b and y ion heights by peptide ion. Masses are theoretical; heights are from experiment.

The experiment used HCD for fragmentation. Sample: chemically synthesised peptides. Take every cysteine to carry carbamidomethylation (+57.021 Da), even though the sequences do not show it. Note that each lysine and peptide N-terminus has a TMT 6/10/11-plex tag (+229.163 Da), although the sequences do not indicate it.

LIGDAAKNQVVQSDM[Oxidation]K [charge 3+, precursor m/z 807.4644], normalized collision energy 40
pk 343.254 100 b1
pk 628.387 79 b4
pk 685.414 68 b9^2
pk 734.948 39 b10^2
pk 376.276 37 y1
pk 456.338 34 b2
pk 770.461 27 b6
pk 621.385 26 b8^2
pk 699.424 22 b5
pk 784.482 21 b11^2
pk 564.363 14 b7^2
pk 523.311 12 y2
pk 848.512 12 b12^2
pk 949.541 12 b14^2
pk 513.360 10 b3
pk 853.429 6 y5
pk 1127.719 5 b7
pk 1369.820 5 b9
pk 725.370 4 y4
pk 892.028 4 b13^2
pk 952.497 4 y6
pk 1241.762 4 b8
pk 1468.889 4 b10
pk 638.338 2 y3
pk 1051.566 2 y7
pk 1567.957 2 b11
pk 954.517 1 y13^2
pk 983.027 1 y14^2

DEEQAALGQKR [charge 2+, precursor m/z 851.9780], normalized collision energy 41
pk 345.197 100 b1
pk 802.378 83 b5
pk 873.415 70 b6
pk 474.240 66 b2
pk 731.341 65 b4
pk 679.883 63 y10^2
pk 175.119 60 y1
pk 603.282 55 b3
pk 1358.759 52 y10
pk 1229.716 26 y9
pk 986.499 24 b7
pk 972.615 21 y7
pk 1100.674 20 y8
pk 764.922 19 b10^2
pk 830.541 19 y5

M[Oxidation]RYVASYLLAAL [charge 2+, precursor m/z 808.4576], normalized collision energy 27
pk 707.392 100 b10^2
pk 742.910 78 b11^2
pk 671.873 65 b9^2
pk 615.331 28 b8^2
pk 203.139 8 y2
pk 558.789 7 b7^2
pk 1229.655 4 b8
pk 1342.739 4 b9
pk 274.176 3 y3
pk 387.260 3 y4
pk 132.102 2 y1
pk 1413.776 2 b10
pk 477.257 1 b6^2
pk 795.438 1 b4
pk 1116.571 1 b7

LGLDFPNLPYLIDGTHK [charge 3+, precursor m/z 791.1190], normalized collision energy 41
pk 628.387 100 b4
pk 775.455 67 b5
pk 986.551 46 b7
pk 376.276 41 y1
pk 513.335 31 y2
pk 671.404 31 y4
pk 786.431 23 y5
pk 1099.635 14 b8
pk 899.515 13 y6
pk 257.171 12 y2^2
pk 343.254 10 b1
pk 400.276 9 b2
pk 614.382 8 y3
pk 1272.715 6 y9
pk 336.206 5 y4^2
pk 393.719 5 y5^2
pk 1012.599 5 y7
pk 450.261 3 y6^2
pk 872.508 3 b6
pk 1175.662 3 y8
pk 307.695 2 y3^2
pk 506.803 2 y7^2
pk 636.861 1 y9^2
pk 1359.751 1 b10

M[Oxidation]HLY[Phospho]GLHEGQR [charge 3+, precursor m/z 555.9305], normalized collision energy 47
pk 360.199 100 y3
pk 489.242 96 y4
pk 175.119 65 y1
pk 626.300 58 y5
pk 313.654 51 y5^2
pk 514.265 50 b2
pk 796.406 31 y7
pk 377.206 30 b1
pk 257.636 16 b2^2
pk 1039.436 11 y8
pk 739.385 9 y6
pk 303.178 7 y2
pk 435.693 6 b4^2
pk 398.707 5 y7^2
pk 1152.520 5 y9
pk 370.196 4 y6^2
pk 464.203 4 b5^2
pk 520.221 2 y8^2
pk 576.763 2 y9^2
pk 645.293 2 y10^2
pk 927.400 2 b5

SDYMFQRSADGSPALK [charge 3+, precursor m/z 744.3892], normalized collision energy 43
pk 432.229 100 b2
pk 376.276 97 y1
pk 726.333 64 b4
pk 595.292 59 b3
pk 657.450 40 y4
pk 489.360 38 y2
pk 715.832 31 b10^2
pk 801.503 24 y6
pk 317.202 20 b1
pk 560.397 19 y3
pk 873.401 19 b5
pk 1001.460 12 b6
pk 329.228 8 y4^2
pk 579.284 8 b7^2
pk 836.385 6 b13^2
pk 900.469 6 y14^2
pk 928.446 5 b15^2
pk 987.567 5 y8
pk 1074.599 4 y9
pk 916.530 3 y7

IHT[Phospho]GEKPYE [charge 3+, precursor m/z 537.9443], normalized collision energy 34
pk 408.177 100 y3
pk 602.828 71 b6^2
pk 480.313 47 b2
pk 311.124 37 y2
pk 343.254 31 b1
pk 765.434 25 y4
pk 424.199 22 b5^2
pk 240.660 14 b2^2
pk 383.221 11 y4^2
pk 331.167 9 b3^2
pk 148.060 8 y1
pk 359.678 8 b4^2
pk 951.498 8 y6
pk 894.477 5 y5
pk 847.391 4 b5

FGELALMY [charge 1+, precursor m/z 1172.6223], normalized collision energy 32
pk 747.424 100 b5
pk 860.508 66 b6
pk 563.303 56 b3
pk 676.387 56 b4
pk 991.548 24 b7
pk 377.239 11 b1
pk 434.260 7 b2

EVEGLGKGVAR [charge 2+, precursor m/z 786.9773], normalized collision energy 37
pk 359.213 100 b1
pk 175.119 60 y1
pk 986.631 46 y8
pk 1214.742 39 y10
pk 1115.673 29 y9
pk 587.324 26 b3
pk 458.281 17 b2
pk 493.819 17 y8^2
pk 816.525 15 y6
pk 607.875 14 y10^2
pk 644.345 14 b4
pk 699.922 14 b10^2
pk 664.403 9 b9^2
pk 1171.709 9 b7
pk 402.246 7 y4
pk 614.869 7 b8^2
pk 814.451 7 b6
pk 1228.730 7 b8
pk 1327.799 7 b9
pk 586.358 5 b7^2
pk 759.504 4 y5
pk 929.609 4 y7
pk 246.156 3 y2
pk 558.340 2 y9^2

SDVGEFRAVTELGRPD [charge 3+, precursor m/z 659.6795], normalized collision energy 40
pk 231.098 100 y2
pk 717.362 78 b5
pk 432.229 67 b2
pk 630.838 67 y11^2
pk 710.867 54 b11^2
pk 787.394 50 y7
pk 773.405 47 y14^2
pk 557.304 45 y5
pk 588.319 37 b4
pk 957.500 33 y9
pk 531.298 25 b3
pk 510.769 19 b7^2
pk 886.463 19 y8
pk 795.920 17 b13^2
pk 767.409 14 b12^2
pk 317.202 13 b1
pk 444.220 12 y4
pk 546.288 12 b8^2
pk 686.347 11 y6
pk 723.870 8 y13^2
pk 864.430 8 b6
pk 595.822 7 b9^2
pk 646.346 7 b10^2